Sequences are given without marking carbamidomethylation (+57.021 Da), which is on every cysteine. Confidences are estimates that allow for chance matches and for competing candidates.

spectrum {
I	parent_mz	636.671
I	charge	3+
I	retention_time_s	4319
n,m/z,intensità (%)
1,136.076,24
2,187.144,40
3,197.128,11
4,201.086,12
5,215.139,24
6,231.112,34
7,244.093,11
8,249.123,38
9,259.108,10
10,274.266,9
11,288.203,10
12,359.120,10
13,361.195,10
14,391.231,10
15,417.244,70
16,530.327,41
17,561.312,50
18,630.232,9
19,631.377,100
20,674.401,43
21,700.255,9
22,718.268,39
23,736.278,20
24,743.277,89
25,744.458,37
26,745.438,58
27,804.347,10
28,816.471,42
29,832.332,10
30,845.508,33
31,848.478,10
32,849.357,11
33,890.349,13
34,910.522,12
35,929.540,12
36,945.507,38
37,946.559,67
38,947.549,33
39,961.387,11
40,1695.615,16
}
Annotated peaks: y_4+ = 417.24, y_5+ = 530.33, y_6+ = 631.38, y_7+ = 744.46, y_8+ = 845.51, y_9+ = 946.56, b_6+ = 736.28, b_7+ = 849.36, y_9-NH3+ = 929.54, b_2-H2O+ = 259.11, b_6-H2O+ = 718.27, b_7-NH3+ = 832.33, a_2+ = 249.12, int. IT-CO = 187.14, int. IT-H2O = 197.13, int. IT = 215.14, int. NE = 244.09, int. DNE = 359.12
Best hit: EFTDNELITTLTIGNVK (prob. 99%)
Modifications: none
Calculated mass: 1906.9888 Da
Bonds covered: 8 of 16
Observed mass: 1906.991 Da

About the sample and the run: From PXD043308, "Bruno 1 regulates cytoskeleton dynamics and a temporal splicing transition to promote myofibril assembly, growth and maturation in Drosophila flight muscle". The sample is from Drosophila melanogaster. The sample: material: flight muscle. Protease used: trypsin. Acquisition: HCD on Q Exactive HF.